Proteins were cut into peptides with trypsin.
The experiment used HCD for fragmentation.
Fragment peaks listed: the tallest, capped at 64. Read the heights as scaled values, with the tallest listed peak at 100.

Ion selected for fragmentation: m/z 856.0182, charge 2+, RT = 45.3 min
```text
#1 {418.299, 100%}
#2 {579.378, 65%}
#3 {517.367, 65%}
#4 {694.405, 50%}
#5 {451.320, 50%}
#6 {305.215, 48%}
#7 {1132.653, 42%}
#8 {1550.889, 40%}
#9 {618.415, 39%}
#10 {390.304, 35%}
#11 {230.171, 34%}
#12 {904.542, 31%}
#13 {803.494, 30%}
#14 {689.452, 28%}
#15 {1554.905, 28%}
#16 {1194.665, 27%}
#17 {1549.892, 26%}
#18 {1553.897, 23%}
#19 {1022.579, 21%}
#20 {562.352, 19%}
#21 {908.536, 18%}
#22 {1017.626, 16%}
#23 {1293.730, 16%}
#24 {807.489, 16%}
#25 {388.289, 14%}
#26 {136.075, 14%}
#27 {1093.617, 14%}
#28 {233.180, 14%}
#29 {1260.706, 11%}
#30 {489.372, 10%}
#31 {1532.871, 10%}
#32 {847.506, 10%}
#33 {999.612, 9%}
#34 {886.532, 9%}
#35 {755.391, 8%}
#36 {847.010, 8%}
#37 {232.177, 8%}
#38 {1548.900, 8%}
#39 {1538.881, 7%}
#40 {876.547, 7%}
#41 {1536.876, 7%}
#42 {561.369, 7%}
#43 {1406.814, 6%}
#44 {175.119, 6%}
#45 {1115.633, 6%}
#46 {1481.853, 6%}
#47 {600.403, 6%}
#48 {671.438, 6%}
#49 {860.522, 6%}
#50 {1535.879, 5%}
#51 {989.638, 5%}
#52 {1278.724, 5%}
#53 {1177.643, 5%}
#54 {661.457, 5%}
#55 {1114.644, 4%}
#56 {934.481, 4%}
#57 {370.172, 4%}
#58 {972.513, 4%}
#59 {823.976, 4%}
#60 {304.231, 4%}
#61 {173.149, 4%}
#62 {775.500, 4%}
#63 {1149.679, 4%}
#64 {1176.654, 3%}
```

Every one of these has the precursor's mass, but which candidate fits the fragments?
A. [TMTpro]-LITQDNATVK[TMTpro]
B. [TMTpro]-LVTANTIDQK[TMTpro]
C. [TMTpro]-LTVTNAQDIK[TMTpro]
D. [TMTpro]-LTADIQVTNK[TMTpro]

The answer is [TMTpro]-LVTANTIDQK[TMTpro], option B.

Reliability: secure, 99%
Ion assignments: 305.215 [whole tag], 390.304 [a1], 418.299 [b1], 451.320 [y1], 489.372 [a2], 517.367 [b2], 561.369 [y2-H2O], 562.352 [y2-NH3], 579.378 [y2], 600.403 [b3-H2O], 618.415 [b3], 661.457 [a4], 671.438 [b4-H2O], 689.452 [b4], 694.405 [y3], 775.500 [a5], 803.494 [b5], 807.489 [y4], 847.010 [parent-H2O++], 847.506 [parent-NH3++], 876.547 [a6], 886.532 [b6-H2O], 904.542 [b6], 908.536 [y5], 999.612 [b7-H2O], 1017.626 [b7], 1022.579 [y6], 1093.617 [y7], 1114.644 [b8-H2O], 1115.633 [b8-NH3], 1132.653 [b8], 1176.654 [y8-H2O], 1177.643 [y8-NH3], 1194.665 [y8], 1260.706 [b9], 1293.730 [y9]